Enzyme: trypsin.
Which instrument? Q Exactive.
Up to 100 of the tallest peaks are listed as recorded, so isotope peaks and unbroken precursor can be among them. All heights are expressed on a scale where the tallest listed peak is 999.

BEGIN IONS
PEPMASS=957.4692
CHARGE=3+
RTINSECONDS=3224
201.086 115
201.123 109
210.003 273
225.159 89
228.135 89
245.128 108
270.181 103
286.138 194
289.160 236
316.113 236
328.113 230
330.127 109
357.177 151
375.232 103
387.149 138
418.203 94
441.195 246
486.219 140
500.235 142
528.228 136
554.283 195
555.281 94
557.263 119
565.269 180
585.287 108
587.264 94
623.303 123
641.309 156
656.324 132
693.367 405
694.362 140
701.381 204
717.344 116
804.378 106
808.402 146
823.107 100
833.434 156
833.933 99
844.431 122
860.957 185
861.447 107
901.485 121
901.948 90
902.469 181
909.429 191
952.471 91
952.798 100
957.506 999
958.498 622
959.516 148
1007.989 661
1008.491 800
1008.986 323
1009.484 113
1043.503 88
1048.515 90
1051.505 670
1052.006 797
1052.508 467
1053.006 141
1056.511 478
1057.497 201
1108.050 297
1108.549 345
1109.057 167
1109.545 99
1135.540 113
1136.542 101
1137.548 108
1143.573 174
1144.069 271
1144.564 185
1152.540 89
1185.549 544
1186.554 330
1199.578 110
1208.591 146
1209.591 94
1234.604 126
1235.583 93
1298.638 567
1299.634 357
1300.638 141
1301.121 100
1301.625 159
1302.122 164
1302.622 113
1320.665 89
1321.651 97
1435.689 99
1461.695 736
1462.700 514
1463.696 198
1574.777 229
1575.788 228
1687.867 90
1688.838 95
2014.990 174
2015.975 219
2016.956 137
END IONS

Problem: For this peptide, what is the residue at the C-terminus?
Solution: The residue is arginine (R).

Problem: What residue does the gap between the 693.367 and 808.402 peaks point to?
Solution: The two peaks differ by 115.035; this matches aspartate (D), residue mass 115.027.

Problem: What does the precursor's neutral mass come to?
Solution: 2869.386 Da, calculated as (m/z − 1.00728) × 3.

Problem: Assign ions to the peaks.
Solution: 289.160 y2, 418.203 y3, 565.269 y4, 693.367 y5, 808.402 y6, 909.429 y7, 1056.511 y8, 1185.549 y9, 1298.638 y10, 1461.695 y11, 1574.777 y12, 1687.867 y13, 844.431 y13++, 901.948 y14++, 2014.990 y16, 1007.989 y16++, 1051.505 y17++, 1108.050 y18++, 1143.573 y19++, 1301.121 y22++, 270.181 b3, 585.287 b6, 656.324 b7, 641.309 y10-NH3++, 1199.578 y20-NH3++, 201.086 int EA, 201.123 int LS, 286.138 int VGE, 316.113 int GEE, 328.113 int PDD, 330.127 int EEA, 387.149 int GEEA, 441.195 int PDDL, 554.283 int PDDLL, 717.344 int PDDLLY, 555.281 int PDDLL isotope, 1008.491 y16++ isotope, 1008.986 y16++ 2nd isotope, 1009.484 y16++ 3rd isotope, 1052.006 y17++ isotope, 1052.508 y17++ 2nd isotope, 1053.006 y17++ 3rd isotope, 1108.549 y18++ isotope, 1109.057 y18++ 2nd isotope, 1144.069 y19++ isotope, 1144.564 y19++ 2nd isotope, 1186.554 y9 isotope, 1299.634 y10 isotope, 1300.638 y10 2nd isotope, 1301.625 y22++ isotope, 1302.122 y22++ 2nd isotope, 1302.622 y22++ 3rd isotope, 1462.700 y11 isotope, 1463.696 y11 2nd isotope, 1575.788 y12 isotope

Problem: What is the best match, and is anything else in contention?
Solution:
  AVVGEEALSPDDLLYLEFTDKFENR (99%)

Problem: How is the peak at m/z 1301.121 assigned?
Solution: Peak m/z 1301.121 -> y22++: the last 22 residues (GEEALSPDDLLYLEFTDKFENR), charge 2+.

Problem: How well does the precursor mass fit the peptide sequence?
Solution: Referenced to the computed m/z of 957.4747, the error is -5.7 ppm.

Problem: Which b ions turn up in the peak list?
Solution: b3, b6 and b7.